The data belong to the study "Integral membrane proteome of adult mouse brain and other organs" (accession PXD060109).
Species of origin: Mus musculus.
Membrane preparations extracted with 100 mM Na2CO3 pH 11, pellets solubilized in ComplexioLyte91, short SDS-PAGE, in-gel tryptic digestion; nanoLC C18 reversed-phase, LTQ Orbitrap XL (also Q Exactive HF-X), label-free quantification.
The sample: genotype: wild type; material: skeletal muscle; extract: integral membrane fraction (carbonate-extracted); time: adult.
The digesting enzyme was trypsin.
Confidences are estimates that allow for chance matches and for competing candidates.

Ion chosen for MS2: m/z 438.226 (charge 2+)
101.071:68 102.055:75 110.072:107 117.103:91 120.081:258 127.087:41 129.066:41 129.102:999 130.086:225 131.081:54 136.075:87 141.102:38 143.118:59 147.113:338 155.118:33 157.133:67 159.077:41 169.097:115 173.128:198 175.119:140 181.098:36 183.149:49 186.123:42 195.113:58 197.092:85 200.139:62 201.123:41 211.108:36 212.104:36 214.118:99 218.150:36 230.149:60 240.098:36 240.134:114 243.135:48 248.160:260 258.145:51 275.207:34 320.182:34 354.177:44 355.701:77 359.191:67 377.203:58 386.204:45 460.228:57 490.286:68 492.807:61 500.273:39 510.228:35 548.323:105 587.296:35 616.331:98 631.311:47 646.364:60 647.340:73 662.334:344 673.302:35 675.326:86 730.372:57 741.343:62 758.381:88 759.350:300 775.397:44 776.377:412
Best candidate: VNGS[+27.9949]LETK
Match confidence: strong
Elemental formula: C36H62N10O15
Explained intensity: 51%
Backbone bonds with an ion: 6 of 7
Source protein: Non-selective voltage-gated ion channel VDAC1 (Vdac1, Q60932)
Protein positions: 67-74
Protein's organism: Mus musculus
Residues whose order the peaks leave open: G3-S4
Peak identities:
* 147.113 = y1
* 248.160 = y2
* 377.203 = y3
* 490.286 = y4
* 662.334 = y6
* 776.377 = y7
* 214.118 = b2
* 129.102 = y1-H2O
* 130.086 = y1-NH3
* 230.149 = y2-H2O
* 359.191 = y3-H2O
* 759.350 = y7-NH3
* 197.092 = b2-NH3
* 186.123 = a2
* 102.055 = imm E